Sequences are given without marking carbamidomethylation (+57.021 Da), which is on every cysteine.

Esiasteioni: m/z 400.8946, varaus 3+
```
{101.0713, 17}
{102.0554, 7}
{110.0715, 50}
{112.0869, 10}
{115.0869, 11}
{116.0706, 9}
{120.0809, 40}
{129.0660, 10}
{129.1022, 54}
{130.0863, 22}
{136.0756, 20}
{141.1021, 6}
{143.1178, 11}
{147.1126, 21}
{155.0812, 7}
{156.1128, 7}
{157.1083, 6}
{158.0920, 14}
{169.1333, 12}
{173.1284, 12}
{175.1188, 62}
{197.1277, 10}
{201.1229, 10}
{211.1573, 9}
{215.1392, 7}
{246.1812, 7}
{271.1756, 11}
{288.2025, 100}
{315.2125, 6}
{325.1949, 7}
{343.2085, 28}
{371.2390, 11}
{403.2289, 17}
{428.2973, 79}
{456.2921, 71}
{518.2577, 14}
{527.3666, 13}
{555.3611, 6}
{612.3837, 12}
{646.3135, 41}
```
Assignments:
- y(1) +R, 175.1188
- y(2) +L, 288.2025
- y(3) +D, 403.2289
- y(4) +D, 518.2577
- y(6) +GA, 646.3135
- b(3) +RVS, 343.2085
- b(4) +L, 456.2921
- b(5) +V, 555.3611
- b(6) +G, 612.3837
- y(1)-H2O, 157.1083
- y(1)-NH3, 158.0920
- y(2)-NH3, 271.1756
- b(2)-NH3 2+, 120.0809
- b(3)-H2O, 325.1949
- a(3), 315.2125
- a(4), 428.2973
- a(5), 527.3666
- int(GA-CO), 101.0713
- int(GA), 129.0660
- int(SL-CO), 173.1284
- int(SL), 201.1229
- Imm-R-NH3, 112.0869
Match: RVSLVGADDLR, 99%
Mods: none
Calculated mass: 1199.6622 Da
Share of listed intensity explained: 67%
Backbone bonds with an ion: 8 of 10
Species: Homo sapiens
Measured neutral mass: 1199.662 Da
Residues the ladder does not order: R1-S3

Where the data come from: Sample from Homo sapiens. Sample conditions: strain: HUVEC (primary human umbilical vein endothelial cells); material: endothelial cells; treatment: interleukin 1-beta; extract: cytoplasmic fraction; method: Q Exactive, data-dependent acquisition, label-free. Proteins were subjected to digestion with trypsin. The method of fragmentation was HCD.